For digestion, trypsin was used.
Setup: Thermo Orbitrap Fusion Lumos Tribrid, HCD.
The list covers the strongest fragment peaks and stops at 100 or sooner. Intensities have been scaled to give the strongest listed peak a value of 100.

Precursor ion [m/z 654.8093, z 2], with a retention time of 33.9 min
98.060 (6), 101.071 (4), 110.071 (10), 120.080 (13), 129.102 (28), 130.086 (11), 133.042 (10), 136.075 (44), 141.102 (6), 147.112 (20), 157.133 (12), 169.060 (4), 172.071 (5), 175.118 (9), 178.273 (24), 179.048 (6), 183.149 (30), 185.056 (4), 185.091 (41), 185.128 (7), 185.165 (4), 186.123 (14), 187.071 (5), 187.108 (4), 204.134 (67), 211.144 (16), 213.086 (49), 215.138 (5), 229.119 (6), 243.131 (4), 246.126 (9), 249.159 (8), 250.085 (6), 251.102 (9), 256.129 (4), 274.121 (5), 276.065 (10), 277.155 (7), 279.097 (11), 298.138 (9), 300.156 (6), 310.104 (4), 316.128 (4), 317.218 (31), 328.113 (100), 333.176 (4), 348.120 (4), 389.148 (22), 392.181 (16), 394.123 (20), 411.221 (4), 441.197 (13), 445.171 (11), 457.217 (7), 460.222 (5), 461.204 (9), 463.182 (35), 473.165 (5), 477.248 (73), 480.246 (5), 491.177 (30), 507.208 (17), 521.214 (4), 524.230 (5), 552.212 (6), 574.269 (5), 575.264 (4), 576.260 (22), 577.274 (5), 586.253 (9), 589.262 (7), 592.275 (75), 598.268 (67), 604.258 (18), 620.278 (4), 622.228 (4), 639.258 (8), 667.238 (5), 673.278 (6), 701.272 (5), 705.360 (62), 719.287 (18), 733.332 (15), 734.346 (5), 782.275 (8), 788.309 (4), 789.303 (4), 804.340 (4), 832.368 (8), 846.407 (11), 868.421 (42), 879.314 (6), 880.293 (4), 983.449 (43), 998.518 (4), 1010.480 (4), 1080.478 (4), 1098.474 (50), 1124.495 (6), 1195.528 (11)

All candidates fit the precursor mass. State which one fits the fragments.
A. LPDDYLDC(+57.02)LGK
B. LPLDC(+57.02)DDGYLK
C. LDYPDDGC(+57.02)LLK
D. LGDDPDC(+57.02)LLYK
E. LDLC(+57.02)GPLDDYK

Candidate A.

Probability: 99%
Matched peaks: 129.102 y1-H2O | 130.086 y1-NH3 | 133.042 immonium C(cam) | 136.075 immonium Y | 147.112 y1 | 183.149 a2 | 185.091 int PD-CO | 186.123 y2-H2O | 187.108 y2-NH3 | 204.134 y2 | 211.144 b2 | 213.086 int PD | 229.119 int LD | 246.126 int C(+57.02)L-CO | 249.159 int YL-CO | 251.102 int DY-CO | 274.121 int C(+57.02)L | 276.065 int DC(+57.02) | 277.155 int YL | 279.097 int DY | 317.218 y3 | 328.113 int PDD | 389.148 int LDC(+57.02) | 392.181 int DYL | 394.123 int DDY | 441.197 b4 | 460.222 y4-NH3 | 477.248 y4 | 491.177 int PDDY | 507.208 int DDYL | 552.212 int YLDC(+57.02) | 574.269 y5-H2O | 586.253 b5-H2O | 589.262 y10-H2O++ | 592.275 y5 | 598.268 y10++ | 604.258 b5 | 705.360 y6 | 719.287 int PDDYLD | 832.368 b7 | 868.421 y7 | 983.449 y8 | 1098.474 y9 | 1195.528 y10